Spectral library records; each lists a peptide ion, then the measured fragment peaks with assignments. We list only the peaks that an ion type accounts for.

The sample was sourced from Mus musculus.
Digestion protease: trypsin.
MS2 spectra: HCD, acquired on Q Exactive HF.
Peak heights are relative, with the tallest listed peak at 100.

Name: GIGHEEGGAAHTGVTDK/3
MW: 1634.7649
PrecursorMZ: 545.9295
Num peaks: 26
110.072 100 Imm-H
129.102 86 y1-H2O
130.087 46 y1-NH3
143.118 63 a2
147.113 60 y1
171.113 14 b2
262.141 20 y2
324.131 12 GHE internal
337.199 18 a4
365.194 15 b4
370.191 15 y7-H2O^2+
379.196 22 y7^2+
470.220 17 y14^3+
489.227 40 y15^3+
494.235 14 b5
507.256 14 y11^2+
519.277 23 y5
539.926 30 parent-H2O^3+
587.765 22 b13^2+
620.326 42 y6
627.292 15 y13-H2O^2+
636.299 17 y13^2+
733.336 17 y15^2+
757.386 15 y7
808.359 19 b9
879.398 46 b10
Reliability: confident, 99%